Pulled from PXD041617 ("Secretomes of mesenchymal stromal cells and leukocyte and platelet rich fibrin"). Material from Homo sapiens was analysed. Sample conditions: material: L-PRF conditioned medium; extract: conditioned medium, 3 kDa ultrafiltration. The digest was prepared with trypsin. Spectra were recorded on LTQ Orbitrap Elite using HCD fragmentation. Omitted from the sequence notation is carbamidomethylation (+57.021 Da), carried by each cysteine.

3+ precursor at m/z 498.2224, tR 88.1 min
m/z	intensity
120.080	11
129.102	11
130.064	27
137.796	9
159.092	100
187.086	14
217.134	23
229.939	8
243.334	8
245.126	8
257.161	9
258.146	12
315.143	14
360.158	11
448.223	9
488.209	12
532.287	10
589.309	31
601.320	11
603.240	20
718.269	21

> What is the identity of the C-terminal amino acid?
It is lysine (K).

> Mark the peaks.
532.287 -> y4, 589.309 -> y5, 245.126 -> b2, 360.158 -> b3, 488.209 -> b4, 603.240 -> b5, 718.269 -> b6, 129.102 -> y1-H2O, 257.161 -> y2-H2O, 258.146 -> y2-NH3, 217.134 -> a2, 315.143 -> internal WQ, 120.080 -> immonium F, 159.092 -> immonium W

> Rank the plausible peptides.
PFDQDDWGAWQK - almost certain, 99%